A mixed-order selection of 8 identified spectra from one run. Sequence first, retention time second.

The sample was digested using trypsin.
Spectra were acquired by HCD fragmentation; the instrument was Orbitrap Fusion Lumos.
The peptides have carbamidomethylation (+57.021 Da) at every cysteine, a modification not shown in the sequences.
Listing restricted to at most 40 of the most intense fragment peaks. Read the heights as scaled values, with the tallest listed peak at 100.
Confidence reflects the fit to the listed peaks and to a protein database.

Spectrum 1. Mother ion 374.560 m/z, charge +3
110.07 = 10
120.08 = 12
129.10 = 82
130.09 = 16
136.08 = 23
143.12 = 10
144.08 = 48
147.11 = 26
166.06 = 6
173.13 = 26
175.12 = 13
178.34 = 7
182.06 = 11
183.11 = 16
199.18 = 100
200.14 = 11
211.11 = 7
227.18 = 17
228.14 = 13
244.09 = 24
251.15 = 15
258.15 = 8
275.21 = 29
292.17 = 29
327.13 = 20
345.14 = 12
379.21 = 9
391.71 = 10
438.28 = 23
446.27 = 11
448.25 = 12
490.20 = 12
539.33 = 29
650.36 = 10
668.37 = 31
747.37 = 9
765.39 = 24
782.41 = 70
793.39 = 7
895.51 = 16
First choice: LLLNETYKK
ID confidence: very strong, 99%
Annotated peaks: 199.18 is a2, 129.10 is y1-H2O, 782.41 is y6, 668.37 is y5, 292.17 is int. YK, 275.21 is y2, 539.33 is y4, 147.11 is y1, 765.39 is y6-NH3, 244.09 is int. NE, 136.08 is imm. Y, 438.28 is y3, 227.18 is b2, 130.09 is y1-NH3, 895.51 is y7, 228.14 is int. LN, 448.25 is y7^2+, 200.14 is int. LN-CO, 650.36 is y5-H2O, 391.71 is y6^2+
tR = 39.2 min

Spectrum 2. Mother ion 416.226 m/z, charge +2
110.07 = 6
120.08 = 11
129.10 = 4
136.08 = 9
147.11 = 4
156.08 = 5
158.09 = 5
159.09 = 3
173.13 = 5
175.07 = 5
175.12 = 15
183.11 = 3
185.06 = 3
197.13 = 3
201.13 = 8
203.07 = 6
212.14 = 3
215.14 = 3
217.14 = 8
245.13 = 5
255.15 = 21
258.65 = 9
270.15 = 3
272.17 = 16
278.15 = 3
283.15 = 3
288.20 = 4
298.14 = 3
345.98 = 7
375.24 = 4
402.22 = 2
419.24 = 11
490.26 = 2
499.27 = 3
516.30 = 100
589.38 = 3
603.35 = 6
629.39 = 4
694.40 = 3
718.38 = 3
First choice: DSIPFPR
ID confidence: very strong, 99%
Annotated peaks: 516.30 is y4, 255.15 is y2-NH3, 272.17 is y2, 175.12 is y1, 120.08 is imm. F, 419.24 is y3, 258.65 is y4^2+, 217.14 is int. PF-CO, 201.13 is int. SI, 203.07 is b2, 175.07 is a2, 245.13 is int. PF, 173.13 is int. SI-CO, 158.09 is y1-NH3, 629.39 is y5, 185.06 is b2-H2O, 298.14 is b3-H2O, 499.27 is y4-NH3, 183.11 is int. SI-H2O, 402.22 is y3-NH3
tR = 53.6 min

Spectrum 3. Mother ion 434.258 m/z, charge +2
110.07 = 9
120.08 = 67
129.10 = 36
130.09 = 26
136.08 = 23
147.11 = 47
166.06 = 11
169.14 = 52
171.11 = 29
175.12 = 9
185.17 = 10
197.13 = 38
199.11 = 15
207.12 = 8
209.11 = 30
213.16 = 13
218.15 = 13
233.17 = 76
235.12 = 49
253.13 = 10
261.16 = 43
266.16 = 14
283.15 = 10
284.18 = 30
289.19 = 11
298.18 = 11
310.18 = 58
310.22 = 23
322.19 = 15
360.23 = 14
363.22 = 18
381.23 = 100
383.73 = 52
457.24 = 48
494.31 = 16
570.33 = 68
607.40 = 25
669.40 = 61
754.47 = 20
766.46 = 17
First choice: TPVIFYK
ID confidence: very strong, 99%
Annotated peaks: 233.17 is int. IF-CO, 570.33 is y4, 120.08 is imm. F, 669.40 is y5, 310.18 is y2, 383.73 is y6^2+, 169.14 is int. PV-CO, 147.11 is y1, 261.16 is int. IF, 197.13 is int. PV, 129.10 is y1-H2O, 171.11 is a2, 130.09 is y1-NH3, 136.08 is imm. Y, 310.22 is int. PVI, 766.46 is y6, 199.11 is b2, 360.23 is int. VIF, 213.16 is int. VI, 298.18 is b3, 185.17 is int. VI-CO
tR = 51.2 min

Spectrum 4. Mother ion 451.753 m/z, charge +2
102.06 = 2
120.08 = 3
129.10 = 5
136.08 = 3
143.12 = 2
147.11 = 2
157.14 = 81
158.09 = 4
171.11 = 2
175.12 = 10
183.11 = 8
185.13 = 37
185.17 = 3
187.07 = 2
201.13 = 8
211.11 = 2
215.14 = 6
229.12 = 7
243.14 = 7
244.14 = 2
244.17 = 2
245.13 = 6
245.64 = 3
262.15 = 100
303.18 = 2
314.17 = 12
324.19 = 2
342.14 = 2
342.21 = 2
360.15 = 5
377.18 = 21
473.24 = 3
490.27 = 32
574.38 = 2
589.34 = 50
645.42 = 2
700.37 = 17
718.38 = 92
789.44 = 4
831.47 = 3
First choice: ALEVLDSR
ID confidence: very strong, 99%
Annotated peaks: 262.15 is y2, 718.38 is y6, 157.14 is a2, 589.34 is y5, 185.13 is b2, 490.27 is y4, 377.18 is y3, 700.37 is y6-H2O, 314.17 is b3, 175.12 is y1, 201.13 is int. EV-CO, 229.12 is int. EV, 243.14 is int. LE, 215.14 is int. LE-CO, 245.13 is y2-NH3, 360.15 is y3-NH3, 158.09 is y1-NH3, 245.64 is y4^2+, 831.47 is y7, 473.24 is y4-NH3, 324.19 is int. LEV-H2O, 244.14 is y2-H2O, 342.21 is int. LEV, 102.06 is imm. E, 211.11 is int. EV-H2O
tR = 46.2 min

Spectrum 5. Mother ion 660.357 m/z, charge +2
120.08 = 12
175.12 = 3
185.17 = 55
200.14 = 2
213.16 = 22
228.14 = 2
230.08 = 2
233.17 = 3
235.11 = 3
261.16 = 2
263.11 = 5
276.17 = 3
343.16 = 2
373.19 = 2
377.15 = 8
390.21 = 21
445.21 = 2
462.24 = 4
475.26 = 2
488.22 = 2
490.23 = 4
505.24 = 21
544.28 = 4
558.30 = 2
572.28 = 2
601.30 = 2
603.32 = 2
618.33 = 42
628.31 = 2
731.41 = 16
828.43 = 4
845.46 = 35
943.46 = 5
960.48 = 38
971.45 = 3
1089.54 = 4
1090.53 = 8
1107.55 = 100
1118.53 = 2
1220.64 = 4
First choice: VIFDNLLDNTR
ID confidence: very strong, 99%
Annotated peaks: 1107.55 is y9, 185.17 is a2, 618.33 is y5, 960.48 is y8, 845.46 is y7, 213.16 is b2, 505.24 is y4, 390.21 is y3, 731.41 is y6, 120.08 is imm. F, 377.15 is int. FDN, 1090.53 is y9-NH3, 943.46 is y8-NH3, 263.11 is int. FD, 490.23 is int. IFDN, 828.43 is y7-NH3, 1220.64 is y10, 1089.54 is y9-H2O, 233.17 is int. IF-CO, 175.12 is y1, 235.11 is int. FD-CO, 276.17 is y2, 343.16 is int. DNL, 373.19 is y3-NH3, 572.28 is b5-NH3, 200.14 is int. NL-CO, 488.22 is y4-NH3, 230.08 is int. DN, 228.14 is int. NL, 601.30 is y5-NH3, 475.26 is b4, 261.16 is int. IF
tR = 57.5 min

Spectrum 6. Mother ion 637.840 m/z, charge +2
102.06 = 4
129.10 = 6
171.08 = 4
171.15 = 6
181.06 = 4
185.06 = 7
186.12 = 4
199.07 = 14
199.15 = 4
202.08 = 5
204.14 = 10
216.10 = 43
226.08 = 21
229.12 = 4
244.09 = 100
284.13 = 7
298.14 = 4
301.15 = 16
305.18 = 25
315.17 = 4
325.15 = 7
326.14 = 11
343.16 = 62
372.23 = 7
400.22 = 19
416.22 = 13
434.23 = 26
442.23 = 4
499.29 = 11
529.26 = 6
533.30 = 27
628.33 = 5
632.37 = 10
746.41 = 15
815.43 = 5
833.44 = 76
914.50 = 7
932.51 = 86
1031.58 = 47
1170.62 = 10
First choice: NEVVSNVVETGK
ID confidence: very strong, 99%
Annotated peaks: 244.09 is b2, 932.51 is y9, 833.44 is y8, 343.16 is b3, 1031.58 is y10, 216.10 is a2, 533.30 is y5, 434.23 is y4, 305.18 is y3, 226.08 is b2-H2O, 400.22 is int. VVSN, 301.15 is int. VSN, 746.41 is y7, 416.22 is y4-H2O, 326.14 is b3-NH3, 632.37 is y6, 204.14 is y2, 914.50 is y9-H2O, 325.15 is b3-H2O, 529.26 is b5, 171.15 is int. VV-CO, 129.10 is y1-H2O, 815.43 is y8-H2O, 202.08 is int. SN, 442.23 is b4, 102.06 is imm. E, 229.12 is int. EV, 186.12 is y2-H2O, 199.15 is int. VV, 315.17 is a3
tR = 42.1 min

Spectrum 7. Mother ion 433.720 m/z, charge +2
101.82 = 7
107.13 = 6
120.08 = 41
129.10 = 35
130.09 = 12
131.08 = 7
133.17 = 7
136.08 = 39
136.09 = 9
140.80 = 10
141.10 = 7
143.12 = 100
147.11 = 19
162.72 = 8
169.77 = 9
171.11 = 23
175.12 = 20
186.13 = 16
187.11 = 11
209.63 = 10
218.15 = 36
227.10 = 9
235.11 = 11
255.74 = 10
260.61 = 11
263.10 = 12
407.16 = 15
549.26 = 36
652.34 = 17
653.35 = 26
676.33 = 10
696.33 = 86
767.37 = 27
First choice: AVFDSEAK
ID confidence: strong, 95%
Annotated peaks: 143.12 is a2, 696.33 is y6, 120.08 is imm. F, 549.26 is y5, 218.15 is y2, 129.10 is y1-H2O, 171.11 is b2, 147.11 is y1, 263.10 is int. FD, 130.09 is y1-NH3
tR = 26.6 min

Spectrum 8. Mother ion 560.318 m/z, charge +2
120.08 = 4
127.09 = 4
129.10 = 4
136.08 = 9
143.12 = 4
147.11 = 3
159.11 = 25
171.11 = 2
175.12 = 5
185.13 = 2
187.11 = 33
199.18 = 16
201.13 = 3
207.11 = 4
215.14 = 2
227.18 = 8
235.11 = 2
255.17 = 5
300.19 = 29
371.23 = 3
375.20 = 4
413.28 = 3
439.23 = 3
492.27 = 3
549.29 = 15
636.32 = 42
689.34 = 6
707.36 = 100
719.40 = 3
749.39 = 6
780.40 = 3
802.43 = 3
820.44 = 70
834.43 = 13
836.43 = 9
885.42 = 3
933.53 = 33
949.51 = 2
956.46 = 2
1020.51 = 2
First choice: SVIIASGMVSR
ID confidence: very strong, 99%
Annotated peaks: 707.36 is y7, 820.44 is y8, 636.32 is y6, 933.53 is y9, 187.11 is b2, 300.19 is b3, 159.11 is a2, 199.18 is int. II-CO, 549.29 is y5, 227.18 is int. II, 689.34 is y7-H2O, 175.12 is y1, 802.43 is y8-H2O, 413.28 is b4, 492.27 is y4, 185.13 is int. IA
tR = 51.9 min